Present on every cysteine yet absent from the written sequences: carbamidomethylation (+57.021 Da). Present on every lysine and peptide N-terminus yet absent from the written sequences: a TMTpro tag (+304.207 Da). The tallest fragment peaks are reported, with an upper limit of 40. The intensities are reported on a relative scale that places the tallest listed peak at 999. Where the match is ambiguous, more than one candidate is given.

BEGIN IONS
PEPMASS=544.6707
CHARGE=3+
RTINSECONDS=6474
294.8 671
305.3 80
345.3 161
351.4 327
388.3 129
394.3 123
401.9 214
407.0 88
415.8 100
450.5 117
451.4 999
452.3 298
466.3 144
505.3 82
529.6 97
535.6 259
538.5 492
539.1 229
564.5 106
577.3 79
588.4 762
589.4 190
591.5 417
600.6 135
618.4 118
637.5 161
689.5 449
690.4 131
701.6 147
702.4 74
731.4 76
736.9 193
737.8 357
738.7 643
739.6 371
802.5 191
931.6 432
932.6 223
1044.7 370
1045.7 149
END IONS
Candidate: AELALELHK, high
Mods: only the fixed ones; Chemical formula: C62[13C]14H128N14[15N]4O20; Precursor error: -0.0 ppm; Taxon: Homo sapiens; Neutral mass: 1630.990 Da; Residues the ladder does not order: A1-E2
Annotation: y1+ 451.4 | y2+ 588.4 | y2++ 294.8 | y3+ 701.6 | y3++ 351.4 | y4++ 415.8 | y7++ 564.5 | b2+ 505.3 | b3+ 618.4 | b4+ 689.5 | b4++ 345.3 | b5+ 802.5 | b5++ 401.9 | b6+ 931.6 | b6++ 466.3 | b7+ 1044.7 | b8++ 591.5 | y4-H2O++ 407.0 | y1+ 13C 452.3 | y2+ 13C 589.4 | b4+ 13C 690.4 | y3+ 13C 702.4 | b6+ 13C 932.6 | b7+ 13C 1045.7

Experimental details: Taxon: Homo sapiens. Conditions of this sample: strain: HEK293A; material: cells; extract: streptavidin pulldown of biotinylated proteins; multiplexed conditions: Galphaq(Q209L)-TurboID, Galphaq(wild type)-TurboID, TurboID-CaaX control. Cleavage enzyme: trypsin. The fragmentation method was CID, and the measurements were made on Orbitrap Fusion. Fragments were measured at unit resolution, so match them within 0.5 m/z.